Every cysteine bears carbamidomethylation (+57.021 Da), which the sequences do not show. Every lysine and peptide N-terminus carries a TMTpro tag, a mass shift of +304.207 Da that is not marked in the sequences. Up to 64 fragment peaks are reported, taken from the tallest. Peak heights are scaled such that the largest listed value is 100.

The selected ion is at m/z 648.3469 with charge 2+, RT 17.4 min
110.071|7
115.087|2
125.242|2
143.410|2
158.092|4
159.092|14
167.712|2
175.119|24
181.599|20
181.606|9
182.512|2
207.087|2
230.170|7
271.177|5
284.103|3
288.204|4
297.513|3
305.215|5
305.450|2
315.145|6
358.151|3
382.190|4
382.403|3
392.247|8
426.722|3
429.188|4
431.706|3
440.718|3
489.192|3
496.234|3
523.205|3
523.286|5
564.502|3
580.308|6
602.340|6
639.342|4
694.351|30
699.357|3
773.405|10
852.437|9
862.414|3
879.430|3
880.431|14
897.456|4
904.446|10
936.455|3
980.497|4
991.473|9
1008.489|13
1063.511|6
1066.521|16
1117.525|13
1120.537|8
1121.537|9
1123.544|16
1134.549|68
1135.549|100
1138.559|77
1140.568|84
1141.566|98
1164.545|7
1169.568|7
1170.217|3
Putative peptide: SMGNWQIR [confident]
Formula: C50[13C]7H91N15[15N]2O15S; Error: +1.2 ppm; Matched intensity: 23%; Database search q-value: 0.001; Observed mass: 1294.679 Da; Cleavage: one end was not made by the enzyme; Order not shown by the fragments: none
Peak annotations: 694.351 (b4), 175.119 (y1), 880.431 (b5), 159.092 (imm(W)), 1008.489 (b6), 773.405 (y6), 904.446 (y7), 852.437 (a5), 392.247 (b1), 602.340 (y4), 580.308 (b3), 305.215 (cleaved tag), 523.286 (b2), 271.177 (y2-NH3), 980.497 (a6), 288.204 (y2), 429.188 (int NWQ), 639.342 (precursor-H2O++), 158.092 (y1-NH3), 358.151 (int GNW), 862.414 (b5-H2O), 699.357 (y5-NH3), 489.192 (int MGNW)

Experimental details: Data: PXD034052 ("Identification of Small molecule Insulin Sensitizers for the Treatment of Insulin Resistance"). Sample: Mus musculus. Recorded for this sample: multiplex: pooled TMTpro-16plex channels of mixed experimental conditions. Digestion: trypsin. Fragment spectra were generated by HCD and measured on Orbitrap Eclipse.